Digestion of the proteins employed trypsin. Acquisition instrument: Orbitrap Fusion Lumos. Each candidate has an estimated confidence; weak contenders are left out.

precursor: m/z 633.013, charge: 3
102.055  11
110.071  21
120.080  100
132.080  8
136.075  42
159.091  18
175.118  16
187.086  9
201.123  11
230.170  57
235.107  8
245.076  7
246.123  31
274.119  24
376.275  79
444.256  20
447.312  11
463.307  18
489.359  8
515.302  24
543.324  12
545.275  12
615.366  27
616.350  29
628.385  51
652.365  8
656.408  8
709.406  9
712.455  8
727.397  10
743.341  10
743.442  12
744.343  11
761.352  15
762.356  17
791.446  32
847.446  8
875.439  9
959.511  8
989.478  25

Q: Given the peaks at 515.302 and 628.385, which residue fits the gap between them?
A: A gap of 113.083 fits leucine or isoleucine (L/I), residue mass 113.084.

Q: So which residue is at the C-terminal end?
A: Arginine (R).

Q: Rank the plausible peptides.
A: (tmt)-DAVLYFSESLVPTAR [0.99]

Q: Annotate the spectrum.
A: {"imm. E": 102.055, "imm. F": 120.080, "imm. Y": 136.075, "y1": 175.118, "cleaved tag": 230.170, "y4": 444.256, "b3": 515.302, "y5": 543.324, "b4": 628.385, "y6": 656.408, "y7": 743.442, "b5": 791.446, "y9": 959.511}

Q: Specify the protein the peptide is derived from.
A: TOG domain-containing protein (GCN1, A0ABI7ZU50), residues 2041 to 2055.